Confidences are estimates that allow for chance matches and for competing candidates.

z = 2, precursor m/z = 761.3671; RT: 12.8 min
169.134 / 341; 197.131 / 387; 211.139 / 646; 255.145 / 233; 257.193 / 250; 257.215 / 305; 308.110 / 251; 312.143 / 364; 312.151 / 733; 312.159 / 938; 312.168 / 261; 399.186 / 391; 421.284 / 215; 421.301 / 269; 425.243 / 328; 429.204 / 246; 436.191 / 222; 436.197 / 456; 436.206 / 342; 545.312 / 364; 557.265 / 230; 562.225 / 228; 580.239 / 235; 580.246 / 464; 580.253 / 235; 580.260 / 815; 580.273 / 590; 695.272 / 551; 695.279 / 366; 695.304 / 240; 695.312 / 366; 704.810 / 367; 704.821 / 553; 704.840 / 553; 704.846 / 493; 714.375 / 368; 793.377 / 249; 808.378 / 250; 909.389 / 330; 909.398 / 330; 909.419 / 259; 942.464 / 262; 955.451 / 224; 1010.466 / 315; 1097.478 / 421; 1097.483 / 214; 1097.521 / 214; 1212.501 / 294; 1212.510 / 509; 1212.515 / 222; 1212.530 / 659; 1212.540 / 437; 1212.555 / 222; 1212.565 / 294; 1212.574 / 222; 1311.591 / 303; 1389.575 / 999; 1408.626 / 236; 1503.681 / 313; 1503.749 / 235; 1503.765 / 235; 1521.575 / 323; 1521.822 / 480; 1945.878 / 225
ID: LPVDSTTLDGSKSSD (prob. 0.99)
Molecular formula: C62H104N16O28
Calculated monoisotopic mass: 1520.7206 Da
Error: -0.6 ppm
Intensity explained: 33%
Cleavages seen: 11 of 14
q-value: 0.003
Organism: Homo sapiens
Measured neutral mass: 1520.720 Da
Labelled peaks:
* 312.159 = int PVD
* 580.260 = y6
* 1212.530 = y12
* 211.139 = b2
* 704.821 = y14^2
* 399.186 = int PVDS
* 714.375 = b7
* 695.279 = y7
* 436.206 = y4
* 425.243 = b4
* 1010.466 = y10
* 1311.591 = y13
* 942.464 = b9
* 909.419 = y9
* 308.110 = y3
* 808.378 = y8
* 1408.626 = y14
* 562.225 = y6-18
* 1097.483 = y11

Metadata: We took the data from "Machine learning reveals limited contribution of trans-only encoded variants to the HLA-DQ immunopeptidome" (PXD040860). Organism: Homo sapiens. Recorded for this sample: run type: fraction series; strain: IHW09052; material: HLA-homozygous B lymphoblastoid cells; medium: RPMI with 15% fetal bovine serum and sodium pyruvate; extract: HLA-DQ-bound peptides (SPVL3 antibody affinity eluate); fraction: RP-HPLC fraction 17. Protease: none. Mass spectrometer used: TripleTOF 5600.